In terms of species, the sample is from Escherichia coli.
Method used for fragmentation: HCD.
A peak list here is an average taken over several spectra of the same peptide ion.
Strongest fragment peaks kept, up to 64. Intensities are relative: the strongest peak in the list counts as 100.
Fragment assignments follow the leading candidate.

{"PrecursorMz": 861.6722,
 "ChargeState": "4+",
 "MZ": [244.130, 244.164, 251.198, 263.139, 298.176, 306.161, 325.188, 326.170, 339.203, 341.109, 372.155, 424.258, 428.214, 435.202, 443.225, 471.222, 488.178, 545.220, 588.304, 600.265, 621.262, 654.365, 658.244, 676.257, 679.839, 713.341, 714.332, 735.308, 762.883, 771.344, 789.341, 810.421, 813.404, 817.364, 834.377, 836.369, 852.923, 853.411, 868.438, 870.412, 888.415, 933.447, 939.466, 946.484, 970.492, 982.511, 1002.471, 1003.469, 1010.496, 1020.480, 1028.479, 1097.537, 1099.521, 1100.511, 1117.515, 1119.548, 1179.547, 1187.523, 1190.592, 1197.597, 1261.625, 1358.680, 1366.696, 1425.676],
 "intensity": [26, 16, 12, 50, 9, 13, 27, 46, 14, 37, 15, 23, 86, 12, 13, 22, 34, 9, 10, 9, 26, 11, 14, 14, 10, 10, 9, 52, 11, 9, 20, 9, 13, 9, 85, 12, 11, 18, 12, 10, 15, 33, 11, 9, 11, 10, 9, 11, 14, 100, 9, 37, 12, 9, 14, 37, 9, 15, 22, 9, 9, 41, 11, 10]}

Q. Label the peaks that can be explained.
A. 306.16 -> y2; 435.20 -> y3; 621.26 -> y5; 735.31 -> y6; 834.38 -> y7; 933.45 -> y8; 1020.48 -> y9; 1119.55 -> y10; 1190.59 -> y11; 1261.63 -> y12; 1358.68 -> y13; 679.84 -> y13^2+; 545.22 -> b5; 676.26 -> b6; 789.34 -> b7; 888.42 -> b8; 1117.52 -> b11; 817.36 -> y7-NH3; 1002.47 -> y9-H2O; 658.24 -> b6-H2O; 771.34 -> b7-H2O; 870.41 -> b8-H2O; 1028.48 -> b10-H2O; 1099.52 -> b11-H2O; 1100.51 -> b11-NH3; 325.19 -> internal-PQV; 339.20 -> internal-PAAV; 424.26 -> internal-PQVV; 1003.47 -> y9-H2O isotope

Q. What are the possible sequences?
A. ADEQTMIVSAAPQVVSELDTPAAVSVVNGEEMR
How sure: almost certain

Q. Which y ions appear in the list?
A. y2, y3, y5, y6, y7, y8, y9, y10, y11, y12 and y13.